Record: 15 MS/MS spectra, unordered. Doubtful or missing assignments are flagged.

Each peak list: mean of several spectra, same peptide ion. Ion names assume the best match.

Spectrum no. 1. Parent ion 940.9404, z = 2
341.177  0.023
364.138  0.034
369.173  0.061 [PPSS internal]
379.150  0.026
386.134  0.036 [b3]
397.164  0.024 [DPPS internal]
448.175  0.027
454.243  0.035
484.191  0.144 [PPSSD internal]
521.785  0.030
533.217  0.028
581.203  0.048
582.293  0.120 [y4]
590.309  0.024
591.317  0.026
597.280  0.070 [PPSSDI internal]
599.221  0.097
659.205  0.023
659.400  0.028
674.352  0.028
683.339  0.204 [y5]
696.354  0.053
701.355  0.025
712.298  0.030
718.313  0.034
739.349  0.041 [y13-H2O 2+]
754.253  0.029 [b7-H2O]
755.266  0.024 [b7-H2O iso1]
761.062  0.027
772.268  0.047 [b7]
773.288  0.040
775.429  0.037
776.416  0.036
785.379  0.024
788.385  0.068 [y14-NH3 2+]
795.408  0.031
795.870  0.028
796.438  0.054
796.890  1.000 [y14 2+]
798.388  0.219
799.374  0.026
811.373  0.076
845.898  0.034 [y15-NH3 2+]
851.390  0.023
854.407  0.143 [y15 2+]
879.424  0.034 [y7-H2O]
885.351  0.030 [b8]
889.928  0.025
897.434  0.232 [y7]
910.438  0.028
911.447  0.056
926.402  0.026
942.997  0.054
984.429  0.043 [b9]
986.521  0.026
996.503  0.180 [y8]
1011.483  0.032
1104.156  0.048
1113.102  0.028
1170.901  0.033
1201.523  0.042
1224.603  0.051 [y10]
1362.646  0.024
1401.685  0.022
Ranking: {"(ac)-MDPPSSDIVVDTPYFR": "99%"}
PTMs: acetylation on the N-terminus
Backbone bonds with an ion: 9 of 15

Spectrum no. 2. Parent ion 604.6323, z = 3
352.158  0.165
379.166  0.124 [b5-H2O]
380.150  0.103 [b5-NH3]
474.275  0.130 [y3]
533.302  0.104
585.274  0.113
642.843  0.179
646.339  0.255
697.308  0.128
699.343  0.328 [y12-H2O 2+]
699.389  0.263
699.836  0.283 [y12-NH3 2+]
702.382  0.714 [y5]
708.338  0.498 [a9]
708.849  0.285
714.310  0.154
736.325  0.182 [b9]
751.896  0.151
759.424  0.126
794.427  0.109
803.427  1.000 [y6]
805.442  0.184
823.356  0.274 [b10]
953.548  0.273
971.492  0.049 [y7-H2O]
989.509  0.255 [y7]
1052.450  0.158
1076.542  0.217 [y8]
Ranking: {"NGPGAPGGQSWTVEWLR": "90%"}
PTMs: none
Backbone bonds with an ion: 5 of 16

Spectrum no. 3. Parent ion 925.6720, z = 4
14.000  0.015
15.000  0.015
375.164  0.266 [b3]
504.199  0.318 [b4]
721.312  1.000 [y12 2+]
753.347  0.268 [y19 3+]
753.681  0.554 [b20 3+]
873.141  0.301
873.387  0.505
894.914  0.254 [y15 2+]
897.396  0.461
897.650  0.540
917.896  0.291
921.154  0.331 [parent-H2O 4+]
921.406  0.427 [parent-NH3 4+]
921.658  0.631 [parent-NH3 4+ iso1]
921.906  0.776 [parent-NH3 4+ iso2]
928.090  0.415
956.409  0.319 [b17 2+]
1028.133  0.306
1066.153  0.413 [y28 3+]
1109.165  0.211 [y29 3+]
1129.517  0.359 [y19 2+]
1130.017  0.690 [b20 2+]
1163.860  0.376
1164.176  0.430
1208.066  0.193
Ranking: {"NPYEDGYNAYVGVPEKDPLHPPEYASWGTYDR": "60%"}

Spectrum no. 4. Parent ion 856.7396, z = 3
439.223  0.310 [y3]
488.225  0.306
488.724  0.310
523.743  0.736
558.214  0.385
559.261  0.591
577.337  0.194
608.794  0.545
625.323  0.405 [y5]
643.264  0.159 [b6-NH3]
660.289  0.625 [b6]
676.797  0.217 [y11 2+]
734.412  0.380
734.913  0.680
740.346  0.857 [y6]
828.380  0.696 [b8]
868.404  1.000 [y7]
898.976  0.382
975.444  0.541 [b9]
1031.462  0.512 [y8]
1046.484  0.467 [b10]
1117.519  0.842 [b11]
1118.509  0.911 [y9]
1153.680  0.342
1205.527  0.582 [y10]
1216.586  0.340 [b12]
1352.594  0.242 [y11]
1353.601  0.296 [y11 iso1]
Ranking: {"PGDLNYPAFAAVFSSYQDSVTYR": "99%"}
PTMs: none
Backbone bonds with an ion: 13 of 22

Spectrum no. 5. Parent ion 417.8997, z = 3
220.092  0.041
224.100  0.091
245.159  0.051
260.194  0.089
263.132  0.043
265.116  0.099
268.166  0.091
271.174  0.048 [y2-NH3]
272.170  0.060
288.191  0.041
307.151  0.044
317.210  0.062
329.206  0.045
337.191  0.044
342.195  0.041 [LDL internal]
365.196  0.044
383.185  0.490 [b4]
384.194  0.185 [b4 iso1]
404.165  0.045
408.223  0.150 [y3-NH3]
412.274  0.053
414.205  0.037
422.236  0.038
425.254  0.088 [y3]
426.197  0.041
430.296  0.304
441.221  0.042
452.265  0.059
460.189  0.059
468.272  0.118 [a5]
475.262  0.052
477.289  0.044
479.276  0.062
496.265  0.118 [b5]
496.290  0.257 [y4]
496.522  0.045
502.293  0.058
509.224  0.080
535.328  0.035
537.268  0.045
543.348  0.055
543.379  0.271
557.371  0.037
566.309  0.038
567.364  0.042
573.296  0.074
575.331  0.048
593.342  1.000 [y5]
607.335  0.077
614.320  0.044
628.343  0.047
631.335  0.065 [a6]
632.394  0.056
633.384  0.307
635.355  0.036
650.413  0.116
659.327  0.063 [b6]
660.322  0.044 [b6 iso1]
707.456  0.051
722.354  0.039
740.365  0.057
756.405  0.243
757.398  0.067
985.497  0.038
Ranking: {"PGLDLYPAHLR": "99%"}
PTMs: none
Backbone bonds with an ion: 5 of 10

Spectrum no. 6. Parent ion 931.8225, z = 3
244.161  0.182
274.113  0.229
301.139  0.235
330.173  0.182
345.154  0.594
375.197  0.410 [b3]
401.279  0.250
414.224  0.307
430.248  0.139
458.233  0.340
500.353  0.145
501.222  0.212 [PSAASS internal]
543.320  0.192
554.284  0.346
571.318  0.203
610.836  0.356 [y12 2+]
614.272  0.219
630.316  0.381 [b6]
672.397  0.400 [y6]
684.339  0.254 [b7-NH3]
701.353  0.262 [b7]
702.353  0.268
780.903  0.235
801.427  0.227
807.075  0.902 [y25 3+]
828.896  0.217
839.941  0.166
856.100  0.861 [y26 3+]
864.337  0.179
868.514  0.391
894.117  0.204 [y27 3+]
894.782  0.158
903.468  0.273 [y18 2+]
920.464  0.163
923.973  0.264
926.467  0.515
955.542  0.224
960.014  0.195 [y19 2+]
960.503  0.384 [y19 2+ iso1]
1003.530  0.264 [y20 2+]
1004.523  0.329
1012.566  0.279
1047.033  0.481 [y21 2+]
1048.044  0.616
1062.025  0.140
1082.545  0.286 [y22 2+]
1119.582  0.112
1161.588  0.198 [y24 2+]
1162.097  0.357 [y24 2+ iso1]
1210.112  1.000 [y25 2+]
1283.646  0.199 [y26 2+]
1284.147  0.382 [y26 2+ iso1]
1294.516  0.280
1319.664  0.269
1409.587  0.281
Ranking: {"LNFPSAASSLQDLSAAGGSPLHPTLVSR": "90%"}
PTMs: none
Backbone bonds with an ion: 11 of 27

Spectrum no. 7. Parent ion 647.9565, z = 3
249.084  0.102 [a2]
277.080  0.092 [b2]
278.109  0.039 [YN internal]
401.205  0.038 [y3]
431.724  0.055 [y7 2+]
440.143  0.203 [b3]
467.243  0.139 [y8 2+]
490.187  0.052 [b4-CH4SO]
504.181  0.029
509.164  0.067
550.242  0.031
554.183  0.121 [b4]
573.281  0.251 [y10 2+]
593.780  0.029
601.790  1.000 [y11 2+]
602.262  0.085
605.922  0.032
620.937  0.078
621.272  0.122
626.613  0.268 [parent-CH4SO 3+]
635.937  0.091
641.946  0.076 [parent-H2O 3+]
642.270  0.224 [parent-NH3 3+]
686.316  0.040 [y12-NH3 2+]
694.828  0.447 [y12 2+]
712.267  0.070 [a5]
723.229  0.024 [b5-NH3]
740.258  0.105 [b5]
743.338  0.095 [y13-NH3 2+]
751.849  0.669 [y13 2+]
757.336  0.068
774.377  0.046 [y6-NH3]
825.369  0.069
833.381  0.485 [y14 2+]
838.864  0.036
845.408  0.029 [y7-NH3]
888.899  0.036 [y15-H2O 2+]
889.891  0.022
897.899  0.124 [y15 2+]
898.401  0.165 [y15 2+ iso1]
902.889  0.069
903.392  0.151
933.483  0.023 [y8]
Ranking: {"M(ox)EYNWGPDAASFRPER": "99%"}
PTMs: oxidation on M1
Backbone bonds with an ion: 9 of 15

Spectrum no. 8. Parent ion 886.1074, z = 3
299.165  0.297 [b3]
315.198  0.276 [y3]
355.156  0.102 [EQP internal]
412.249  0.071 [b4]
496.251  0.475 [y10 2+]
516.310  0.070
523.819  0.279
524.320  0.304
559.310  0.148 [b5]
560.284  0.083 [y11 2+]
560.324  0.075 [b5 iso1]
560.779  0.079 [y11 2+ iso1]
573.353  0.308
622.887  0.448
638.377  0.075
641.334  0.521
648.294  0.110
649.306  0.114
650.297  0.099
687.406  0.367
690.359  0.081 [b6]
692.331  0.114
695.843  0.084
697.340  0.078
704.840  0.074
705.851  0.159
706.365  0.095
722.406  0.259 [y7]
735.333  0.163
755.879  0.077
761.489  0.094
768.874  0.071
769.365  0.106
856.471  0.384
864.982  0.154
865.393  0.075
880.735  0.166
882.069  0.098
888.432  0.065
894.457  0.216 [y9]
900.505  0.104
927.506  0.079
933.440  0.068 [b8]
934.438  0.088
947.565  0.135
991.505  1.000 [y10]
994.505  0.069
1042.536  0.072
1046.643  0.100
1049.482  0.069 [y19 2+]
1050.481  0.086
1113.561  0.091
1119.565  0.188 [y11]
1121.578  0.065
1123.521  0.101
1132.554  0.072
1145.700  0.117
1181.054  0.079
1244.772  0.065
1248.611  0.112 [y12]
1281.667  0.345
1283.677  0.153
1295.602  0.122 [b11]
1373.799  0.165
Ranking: {"NAILFMNEFNTLEQPGDPNPVPAK": "99%"}
PTMs: none
Backbone bonds with an ion: 12 of 23

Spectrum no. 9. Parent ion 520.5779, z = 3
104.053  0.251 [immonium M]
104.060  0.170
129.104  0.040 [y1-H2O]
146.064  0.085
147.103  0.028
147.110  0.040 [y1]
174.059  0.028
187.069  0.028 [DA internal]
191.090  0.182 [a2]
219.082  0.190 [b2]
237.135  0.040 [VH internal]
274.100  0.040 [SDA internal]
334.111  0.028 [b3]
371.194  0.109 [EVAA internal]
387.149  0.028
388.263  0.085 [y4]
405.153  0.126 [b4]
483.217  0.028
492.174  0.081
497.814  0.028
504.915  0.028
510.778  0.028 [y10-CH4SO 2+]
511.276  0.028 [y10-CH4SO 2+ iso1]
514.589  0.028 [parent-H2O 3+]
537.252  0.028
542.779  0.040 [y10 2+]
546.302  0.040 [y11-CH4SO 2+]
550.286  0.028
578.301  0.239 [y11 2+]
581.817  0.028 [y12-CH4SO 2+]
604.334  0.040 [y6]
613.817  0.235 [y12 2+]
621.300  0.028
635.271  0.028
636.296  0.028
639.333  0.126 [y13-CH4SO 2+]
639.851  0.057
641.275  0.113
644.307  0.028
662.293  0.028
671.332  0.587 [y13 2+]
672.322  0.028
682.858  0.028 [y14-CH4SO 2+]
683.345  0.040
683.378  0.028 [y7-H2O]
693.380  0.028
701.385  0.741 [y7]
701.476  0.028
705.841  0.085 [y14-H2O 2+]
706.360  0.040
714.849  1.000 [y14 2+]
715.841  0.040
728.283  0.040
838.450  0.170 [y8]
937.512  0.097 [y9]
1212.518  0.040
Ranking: {"MSDAAM(ox)VHPSEVAAK": "99%"}
PTMs: oxidation on M6
Backbone bonds with an ion: 11 of 14

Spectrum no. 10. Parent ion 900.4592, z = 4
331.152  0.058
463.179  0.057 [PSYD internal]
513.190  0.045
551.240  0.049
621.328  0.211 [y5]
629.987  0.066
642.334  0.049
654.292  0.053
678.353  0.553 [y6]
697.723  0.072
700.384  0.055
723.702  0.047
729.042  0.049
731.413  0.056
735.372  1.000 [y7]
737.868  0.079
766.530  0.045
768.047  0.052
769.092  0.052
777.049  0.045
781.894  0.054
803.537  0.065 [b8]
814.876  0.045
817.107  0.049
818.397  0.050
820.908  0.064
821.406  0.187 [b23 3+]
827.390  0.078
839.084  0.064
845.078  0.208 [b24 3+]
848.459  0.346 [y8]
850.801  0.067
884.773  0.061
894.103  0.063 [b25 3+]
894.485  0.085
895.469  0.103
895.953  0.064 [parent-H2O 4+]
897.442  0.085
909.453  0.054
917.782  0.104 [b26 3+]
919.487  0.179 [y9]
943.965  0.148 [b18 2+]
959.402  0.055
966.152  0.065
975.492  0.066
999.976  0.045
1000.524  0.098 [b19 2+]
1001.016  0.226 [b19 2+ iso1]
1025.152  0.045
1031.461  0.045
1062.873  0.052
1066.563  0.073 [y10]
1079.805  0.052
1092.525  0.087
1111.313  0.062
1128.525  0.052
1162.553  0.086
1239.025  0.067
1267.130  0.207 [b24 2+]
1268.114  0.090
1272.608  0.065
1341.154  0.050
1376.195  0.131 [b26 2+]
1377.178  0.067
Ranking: {"PLPAVLVLHSHYAGC(cam)VGDLPSYDAFALGGPYSVR": "90%"}
PTMs: carbamidomethylation on C15
Backbone bonds with an ion: 10 of 33

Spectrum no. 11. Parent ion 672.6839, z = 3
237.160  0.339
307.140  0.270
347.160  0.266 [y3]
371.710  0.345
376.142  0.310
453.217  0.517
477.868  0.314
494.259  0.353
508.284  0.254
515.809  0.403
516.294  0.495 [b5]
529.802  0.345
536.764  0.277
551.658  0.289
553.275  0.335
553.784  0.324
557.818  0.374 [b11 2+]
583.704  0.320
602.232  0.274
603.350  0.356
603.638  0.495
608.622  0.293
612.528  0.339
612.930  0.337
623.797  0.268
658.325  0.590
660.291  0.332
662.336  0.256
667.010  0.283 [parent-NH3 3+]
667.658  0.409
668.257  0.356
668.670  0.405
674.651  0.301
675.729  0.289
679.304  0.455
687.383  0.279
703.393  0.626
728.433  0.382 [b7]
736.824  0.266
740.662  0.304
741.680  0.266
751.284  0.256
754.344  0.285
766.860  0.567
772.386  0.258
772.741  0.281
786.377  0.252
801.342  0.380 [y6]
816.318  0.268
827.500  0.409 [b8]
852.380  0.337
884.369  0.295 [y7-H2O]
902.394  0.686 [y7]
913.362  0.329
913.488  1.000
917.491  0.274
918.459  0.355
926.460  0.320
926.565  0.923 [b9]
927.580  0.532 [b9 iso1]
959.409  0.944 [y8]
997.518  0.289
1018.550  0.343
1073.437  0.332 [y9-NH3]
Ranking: {"PLPAHLVVVMGTQYYDGR": "90%"}
PTMs: none
Backbone bonds with an ion: 8 of 17

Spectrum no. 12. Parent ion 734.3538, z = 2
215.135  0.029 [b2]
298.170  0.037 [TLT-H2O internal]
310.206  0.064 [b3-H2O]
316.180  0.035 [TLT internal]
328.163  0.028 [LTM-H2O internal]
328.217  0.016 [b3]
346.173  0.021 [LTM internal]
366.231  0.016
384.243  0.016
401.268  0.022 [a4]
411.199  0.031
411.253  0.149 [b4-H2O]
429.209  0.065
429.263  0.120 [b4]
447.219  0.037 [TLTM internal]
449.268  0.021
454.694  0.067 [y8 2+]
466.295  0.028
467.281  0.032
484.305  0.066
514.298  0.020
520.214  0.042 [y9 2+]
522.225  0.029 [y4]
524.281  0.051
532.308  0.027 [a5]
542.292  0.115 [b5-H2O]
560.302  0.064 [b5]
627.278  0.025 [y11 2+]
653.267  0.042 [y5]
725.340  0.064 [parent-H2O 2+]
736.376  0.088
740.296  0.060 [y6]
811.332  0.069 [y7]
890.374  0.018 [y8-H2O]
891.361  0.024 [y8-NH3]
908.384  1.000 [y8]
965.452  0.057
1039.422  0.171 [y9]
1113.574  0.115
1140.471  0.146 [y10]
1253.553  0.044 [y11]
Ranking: {"LTLTMPASMSMER": "99%"}
PTMs: none
Backbone bonds with an ion: 8 of 12
Protein: Cysteine synthase (P80608)

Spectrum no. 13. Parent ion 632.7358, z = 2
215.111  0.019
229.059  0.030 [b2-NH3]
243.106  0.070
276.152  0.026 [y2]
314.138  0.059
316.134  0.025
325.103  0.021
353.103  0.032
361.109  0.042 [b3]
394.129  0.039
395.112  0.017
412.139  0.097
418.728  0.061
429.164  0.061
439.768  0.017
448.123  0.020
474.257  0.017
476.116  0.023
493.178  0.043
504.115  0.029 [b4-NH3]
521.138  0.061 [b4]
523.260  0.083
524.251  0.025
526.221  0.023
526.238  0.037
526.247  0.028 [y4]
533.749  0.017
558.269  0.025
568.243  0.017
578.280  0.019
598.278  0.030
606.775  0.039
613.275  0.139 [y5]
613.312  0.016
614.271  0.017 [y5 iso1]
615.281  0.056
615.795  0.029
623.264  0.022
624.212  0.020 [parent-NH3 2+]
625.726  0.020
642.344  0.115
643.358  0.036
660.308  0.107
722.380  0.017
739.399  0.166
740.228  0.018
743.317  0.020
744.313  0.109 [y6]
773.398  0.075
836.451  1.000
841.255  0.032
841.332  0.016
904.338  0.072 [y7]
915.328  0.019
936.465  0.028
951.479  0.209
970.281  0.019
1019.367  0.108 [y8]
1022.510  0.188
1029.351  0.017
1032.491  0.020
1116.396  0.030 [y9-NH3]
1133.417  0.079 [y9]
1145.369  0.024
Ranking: {"MNDC(cam)MSSYEK": "99%"}
PTMs: carbamidomethylation on C4
Backbone bonds with an ion: 7 of 9

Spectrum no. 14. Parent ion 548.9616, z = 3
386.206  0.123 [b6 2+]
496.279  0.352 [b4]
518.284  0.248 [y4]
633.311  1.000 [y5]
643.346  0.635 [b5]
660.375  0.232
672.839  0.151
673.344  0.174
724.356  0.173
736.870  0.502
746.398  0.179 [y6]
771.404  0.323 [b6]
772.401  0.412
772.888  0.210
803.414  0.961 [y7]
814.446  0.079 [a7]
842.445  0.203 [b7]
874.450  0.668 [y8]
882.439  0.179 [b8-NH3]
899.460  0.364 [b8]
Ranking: {"LRPEFQAGLDELTR": "99%"}
PTMs: none
Backbone bonds with an ion: 7 of 13

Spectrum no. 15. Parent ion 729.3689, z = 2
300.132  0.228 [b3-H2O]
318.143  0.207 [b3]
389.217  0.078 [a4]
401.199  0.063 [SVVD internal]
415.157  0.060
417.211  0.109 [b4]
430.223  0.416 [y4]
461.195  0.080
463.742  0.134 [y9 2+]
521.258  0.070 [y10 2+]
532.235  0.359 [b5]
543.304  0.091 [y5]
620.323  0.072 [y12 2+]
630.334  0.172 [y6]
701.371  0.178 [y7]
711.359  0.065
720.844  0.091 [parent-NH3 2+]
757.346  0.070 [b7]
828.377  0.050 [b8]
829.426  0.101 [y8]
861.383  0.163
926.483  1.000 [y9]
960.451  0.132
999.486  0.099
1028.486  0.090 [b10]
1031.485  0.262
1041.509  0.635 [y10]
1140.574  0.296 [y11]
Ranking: {"MSVVDPQASLPADK": "99%"}
PTMs: none
Backbone bonds with an ion: 9 of 13

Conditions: Sample species: Zea mays. Spectra were acquired by CID fragmentation.